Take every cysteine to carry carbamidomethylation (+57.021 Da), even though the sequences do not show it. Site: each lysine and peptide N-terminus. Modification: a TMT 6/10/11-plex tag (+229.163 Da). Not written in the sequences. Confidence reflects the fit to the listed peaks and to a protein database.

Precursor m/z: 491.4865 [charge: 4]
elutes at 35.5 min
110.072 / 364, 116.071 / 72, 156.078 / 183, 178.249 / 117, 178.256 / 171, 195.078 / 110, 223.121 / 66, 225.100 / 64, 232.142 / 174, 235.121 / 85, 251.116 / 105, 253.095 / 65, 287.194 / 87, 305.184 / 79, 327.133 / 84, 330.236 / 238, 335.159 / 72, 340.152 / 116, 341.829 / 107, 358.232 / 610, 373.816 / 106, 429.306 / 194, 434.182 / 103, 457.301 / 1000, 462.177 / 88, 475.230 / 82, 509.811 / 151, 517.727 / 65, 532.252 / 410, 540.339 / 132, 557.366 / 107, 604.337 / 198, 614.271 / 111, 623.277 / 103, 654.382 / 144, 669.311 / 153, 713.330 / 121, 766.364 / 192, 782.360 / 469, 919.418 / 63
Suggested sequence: GAVM(ox)NPNDHP(ox)HGGGEGR
Match probability: 60%
Not ruled out: GAVM(ox)NPNDH(ox)PHGGGEGR [10%]; other [30%]
These differ only in where the modification sits.
Ion assignments for the first candidate: 110.072 is H immonium; 223.121 is int(HP(ox)-CO); 225.100 is int(DH-CO); 232.142 is y(2); 251.116 is int(HP(ox)); 253.095 is int(DH); 287.194 is b(1); 327.133 is int(PND); 330.236 is a(2); 335.159 is y(7)^2; 358.232 is b(2); 429.306 is a(3); 457.301 is b(3); 475.230 is y(5); 517.727 is y(10)^2; 532.252 is y(6); 540.339 is b(4)-CH4SO; 604.337 is b(4); 614.271 is y(12)-H2O^2; 623.277 is y(12)^2; 654.382 is b(5)-CH4SO; 669.311 is y(7); 782.360 is y(8); 919.418 is y(9)

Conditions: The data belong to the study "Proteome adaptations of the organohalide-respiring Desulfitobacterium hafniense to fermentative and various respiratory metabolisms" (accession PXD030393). Biological source: Desulfitobacterium hafniense DCB-2. Sample conditions: strain: DCB-2; material: cells; extract: OFF-Gel peptide fraction; fraction: 08. Proteins were proteolysed with trypsin. Instrument used: Orbitrap Fusion Lumos. Fragmentation used: HCD.